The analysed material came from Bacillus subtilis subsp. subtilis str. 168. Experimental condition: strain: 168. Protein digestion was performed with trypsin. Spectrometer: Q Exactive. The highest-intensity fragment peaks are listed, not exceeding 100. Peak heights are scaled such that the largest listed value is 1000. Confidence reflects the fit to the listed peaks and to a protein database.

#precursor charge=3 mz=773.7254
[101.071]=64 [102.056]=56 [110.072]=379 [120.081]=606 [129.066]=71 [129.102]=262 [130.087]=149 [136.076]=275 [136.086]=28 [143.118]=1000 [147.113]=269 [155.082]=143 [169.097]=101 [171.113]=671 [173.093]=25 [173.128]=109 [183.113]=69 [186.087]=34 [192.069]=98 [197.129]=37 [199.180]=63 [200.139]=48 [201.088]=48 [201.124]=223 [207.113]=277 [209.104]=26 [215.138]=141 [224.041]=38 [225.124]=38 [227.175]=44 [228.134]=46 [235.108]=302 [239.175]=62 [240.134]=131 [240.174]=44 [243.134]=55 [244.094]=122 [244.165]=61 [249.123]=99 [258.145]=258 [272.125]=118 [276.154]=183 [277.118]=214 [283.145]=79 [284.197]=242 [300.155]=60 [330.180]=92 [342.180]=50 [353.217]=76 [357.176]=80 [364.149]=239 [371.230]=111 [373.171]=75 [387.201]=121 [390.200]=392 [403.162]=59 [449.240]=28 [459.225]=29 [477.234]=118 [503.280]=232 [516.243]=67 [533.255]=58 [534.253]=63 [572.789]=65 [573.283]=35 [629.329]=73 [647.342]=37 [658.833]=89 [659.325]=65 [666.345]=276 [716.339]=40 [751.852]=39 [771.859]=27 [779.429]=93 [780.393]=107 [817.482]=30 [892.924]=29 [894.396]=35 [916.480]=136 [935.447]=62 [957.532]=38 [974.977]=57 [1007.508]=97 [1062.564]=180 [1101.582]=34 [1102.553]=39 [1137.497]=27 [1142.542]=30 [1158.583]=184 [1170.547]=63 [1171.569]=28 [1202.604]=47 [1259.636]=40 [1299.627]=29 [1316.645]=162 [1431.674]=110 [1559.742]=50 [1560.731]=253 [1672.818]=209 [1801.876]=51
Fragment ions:
mz,ion
147.113,y1 +K
276.154,y2 +E
390.200,y3 +N
503.280,y4 +L
666.345,y5 +Y
779.429,y6 +L
916.480,y7 +H
1101.582,y9 +GQ
1158.583,y10 +G
1259.636,y11 +T
1316.645,y12 +G
658.833,y12++
1431.674,y13 +D
716.339,y13++
751.852,y14++ +A
1559.742,y15 +G
1672.818,y16 +L
1801.876,y17 +E
974.977,y18++ +F
171.113,b2 +GI
284.197,b3 +L
371.230,b4 +S
647.342,b6 +FE
129.102,y1-H2O
130.087,y1-NH3
258.145,y2-H2O
373.171,y3-NH3
1299.627,y12-NH3
771.859,y15-NH3++
892.924,y17-NH3++
353.217,b4-H2O
629.329,b6-H2O
143.118,a2
129.066,internal GA
173.128,internal LS-CO
183.113,internal LS-H2O
186.087,internal GQ
199.180,internal IL-CO
200.139,internal LN-CO
201.124,internal LS
207.113,internal SF-CO
215.138,internal EL-CO
225.124,internal EL-H2O
227.175,internal IL
228.134,internal LN
235.108,internal SF
243.134,internal EL
244.094,internal NE
249.123,internal FE-CO
277.118,internal FE
300.155,internal ELG
357.176,internal LNE
364.149,internal SFE
477.234,internal LSFE
101.071,immonium Q
102.056,immonium E
110.072,immonium H
120.081,immonium F
136.076,immonium Y
Ranked matches:
1) GILSFELGADGTGGQHLYLNEK | very strong
Elemental formula: C103H159N27O34
Calculated mass: 2318.1543 Da
Mass error: +0.0 ppm
Share of listed intensity explained: 77%
Bonds covered: 19 of 21
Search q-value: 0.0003
Source protein: Beta-ketoacyl-[acyl-carrier-protein] synthase III 1 (fabHA, O34746)
Location: 174-195
Species: Bacillus subtilis
Neutral mass: 2318.154 Da